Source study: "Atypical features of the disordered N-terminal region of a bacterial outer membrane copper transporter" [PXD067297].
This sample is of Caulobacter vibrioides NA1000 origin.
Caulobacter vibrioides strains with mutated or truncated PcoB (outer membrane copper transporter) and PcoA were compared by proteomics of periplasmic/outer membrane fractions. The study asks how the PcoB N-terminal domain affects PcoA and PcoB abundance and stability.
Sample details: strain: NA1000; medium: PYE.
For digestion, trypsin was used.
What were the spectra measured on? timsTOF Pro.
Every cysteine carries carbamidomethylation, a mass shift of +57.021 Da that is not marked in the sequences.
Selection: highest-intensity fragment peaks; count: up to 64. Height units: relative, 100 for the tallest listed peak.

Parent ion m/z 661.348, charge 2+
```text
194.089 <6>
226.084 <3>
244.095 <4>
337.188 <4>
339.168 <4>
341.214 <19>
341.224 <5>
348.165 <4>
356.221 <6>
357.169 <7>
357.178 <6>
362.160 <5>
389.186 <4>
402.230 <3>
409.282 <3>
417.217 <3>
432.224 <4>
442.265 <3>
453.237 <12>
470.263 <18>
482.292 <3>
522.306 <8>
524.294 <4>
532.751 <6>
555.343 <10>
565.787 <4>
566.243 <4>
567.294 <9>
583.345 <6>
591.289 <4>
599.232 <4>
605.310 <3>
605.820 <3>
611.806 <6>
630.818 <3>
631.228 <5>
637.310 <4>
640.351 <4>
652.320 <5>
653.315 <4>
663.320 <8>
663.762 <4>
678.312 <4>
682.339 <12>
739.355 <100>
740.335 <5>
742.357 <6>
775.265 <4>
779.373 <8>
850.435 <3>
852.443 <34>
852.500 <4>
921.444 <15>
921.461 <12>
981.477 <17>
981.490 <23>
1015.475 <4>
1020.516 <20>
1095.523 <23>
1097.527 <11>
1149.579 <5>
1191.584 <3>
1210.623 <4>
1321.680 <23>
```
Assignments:
| m/z | ion |
|---|---|
| 522.306 | y4 |
| 682.339 | y5 +C |
| 739.355 | y6 +G |
| 852.443 | y7 +I |
| 981.477 | y8 +E |
| 1095.523 | y9 +N |
| 341.214 | b3 +LLN |
| 470.263 | b4 +E |
| 583.345 | b5 +I |
| 1191.584 | y10-NH3 |
| 453.237 | b4-NH3 |
| 442.265 | a4 |
| 339.168 | int(LNE-H2O) |
| 357.178 | int(LNE) |
Sequences that fit: {"LLNEIGCAYIR": "99%"}
Modifications: only the fixed ones
Molecular formula: C58H96N16O17S
Calculated mass: 1320.6860 Da
Protein: LacI-family transcriptional regulator (CCNA_01556, A0A0H3C7Q7)
Organism: Caulobacter vibrioides
Measured neutral mass: 1320.681 Da